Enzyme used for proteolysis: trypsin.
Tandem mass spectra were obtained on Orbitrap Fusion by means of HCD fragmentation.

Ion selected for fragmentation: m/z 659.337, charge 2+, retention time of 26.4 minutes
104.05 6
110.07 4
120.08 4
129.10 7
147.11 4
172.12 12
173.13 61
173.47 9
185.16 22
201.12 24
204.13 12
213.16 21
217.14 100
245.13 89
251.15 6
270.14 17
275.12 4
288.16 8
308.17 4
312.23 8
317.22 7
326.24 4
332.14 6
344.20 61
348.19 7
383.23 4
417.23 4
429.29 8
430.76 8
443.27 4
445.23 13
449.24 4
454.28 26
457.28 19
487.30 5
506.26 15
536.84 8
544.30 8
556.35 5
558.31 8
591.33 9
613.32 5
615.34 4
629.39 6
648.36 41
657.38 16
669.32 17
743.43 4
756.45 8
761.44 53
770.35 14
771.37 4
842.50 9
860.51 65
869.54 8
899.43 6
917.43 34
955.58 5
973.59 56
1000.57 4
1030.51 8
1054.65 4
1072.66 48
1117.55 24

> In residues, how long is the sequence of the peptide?
Number of residues: 12.

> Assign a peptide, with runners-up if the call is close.
  SISIFTYGTSNK - secure, 99%

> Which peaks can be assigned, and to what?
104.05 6 ?
110.07 4 ?
120.08 4 imm F
129.10 7 y1-H2O
147.11 4 y1
172.12 12 ?
173.13 61 a2
173.47 9 ?
185.16 22 ?
201.12 24 b2
204.13 12 ?
213.16 21 ?
217.14 100 ?
245.13 89 ?
251.15 6 ?
270.14 17 b3-H2O
275.12 4 ?
288.16 8 b3
308.17 4 ?
312.23 8 ?
317.22 7 ?
326.24 4 ?
332.14 6 ?
344.20 61 ?
348.19 7 y3
383.23 4 b4-H2O
417.23 4 ?
429.29 8 ?
430.76 8 ?
443.27 4 ?
445.23 13 ?
449.24 4 y4
454.28 26 ?
457.28 19 ?
487.30 5 ?
506.26 15 y5
536.84 8 ?
544.30 8 ?
556.35 5 ?
558.31 8 ?
591.33 9 ?
613.32 5 ?
615.34 4 ?
629.39 6 ?
648.36 41 ?
657.38 16 ?
669.32 17 y6
743.43 4 ?
756.45 8 ?
761.44 53 ?
770.35 14 ?
771.37 4 ?
842.50 9 ?
860.51 65 ?
869.54 8 ?
899.43 6 y8-H2O
917.43 34 y8
955.58 5 ?
973.59 56 ?
1000.57 4 ?
1030.51 8 y9
1054.65 4 ?
1072.66 48 ?
1117.55 24 y10

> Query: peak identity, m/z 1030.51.
Ion: y9. m/z: 1030.51. Corresponds to the last 9 residues (IFTYGTSNK), charge 1+.

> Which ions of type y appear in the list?
y1, y3, y4, y5, y6, y8, y9 and y10.

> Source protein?
S-adenosylmethionine synthase isoform type-1 (Mat1a, Q91X83), residues 330 to 341.